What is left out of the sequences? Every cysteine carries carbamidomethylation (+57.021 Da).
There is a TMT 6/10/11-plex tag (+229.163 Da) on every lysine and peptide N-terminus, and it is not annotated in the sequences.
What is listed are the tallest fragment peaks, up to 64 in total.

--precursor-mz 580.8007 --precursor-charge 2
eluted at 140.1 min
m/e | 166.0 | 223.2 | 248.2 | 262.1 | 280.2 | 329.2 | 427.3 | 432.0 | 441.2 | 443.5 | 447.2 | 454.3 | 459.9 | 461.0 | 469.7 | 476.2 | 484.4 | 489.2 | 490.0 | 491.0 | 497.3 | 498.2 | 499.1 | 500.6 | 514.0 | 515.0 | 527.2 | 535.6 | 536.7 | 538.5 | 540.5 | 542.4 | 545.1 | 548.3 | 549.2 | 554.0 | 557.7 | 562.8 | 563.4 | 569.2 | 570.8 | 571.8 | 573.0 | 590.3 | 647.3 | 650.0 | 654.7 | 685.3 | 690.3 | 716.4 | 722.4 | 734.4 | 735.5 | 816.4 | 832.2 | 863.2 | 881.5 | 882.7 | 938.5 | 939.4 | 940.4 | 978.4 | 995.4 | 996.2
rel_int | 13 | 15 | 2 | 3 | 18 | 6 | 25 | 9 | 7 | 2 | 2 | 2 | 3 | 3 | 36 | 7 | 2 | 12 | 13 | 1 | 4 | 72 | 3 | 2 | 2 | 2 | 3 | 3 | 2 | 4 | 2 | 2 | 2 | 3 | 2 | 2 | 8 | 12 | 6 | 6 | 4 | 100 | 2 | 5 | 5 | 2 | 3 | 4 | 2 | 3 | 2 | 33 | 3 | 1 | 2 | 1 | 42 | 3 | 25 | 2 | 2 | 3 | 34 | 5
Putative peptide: VFNGSFGGF, 0.99
Formula: C53[13C]4H78N11[15N]O14; Calculated monoisotopic mass: 1159.5865 Da; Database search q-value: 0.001; From protein: Ribosome biogenesis protein BRX1 (PAPYR_2940, A0ABQ8USL6); Location: 205-213; Organism: Paratrimastix pyriformis; Termini: one end was not made by the enzyme; Order not fixed by the main ion series: none
Peak labels:
- y1, 166.0
- y2, 223.2
- y3-H2O, 262.1
- y3, 280.2
- b1, 329.2
- y4, 427.3
- b2, 476.2
- precursor-H2O++, 571.8
- b3, 590.3
- b4, 647.3
- y7, 685.3
- b5-H2O, 716.4
- b5, 734.4
- b5 iso1, 735.5
- b6, 881.5
- b7, 938.5
- b7 iso1, 939.4
- b8-NH3, 978.4
- b8, 995.4
- b8 iso1, 996.2

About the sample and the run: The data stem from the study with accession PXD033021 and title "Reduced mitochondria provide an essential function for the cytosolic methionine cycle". Species sampled: Paratrimastix pyriformis. The sample: material: cells; tmt channels: differential centrifugation subcellular fractions (LOPIT). Cleaved with trypsin. Recorded with CID fragmentation (instrument: Orbitrap Fusion). MS2 resolution: low (0.5 m/z tolerance).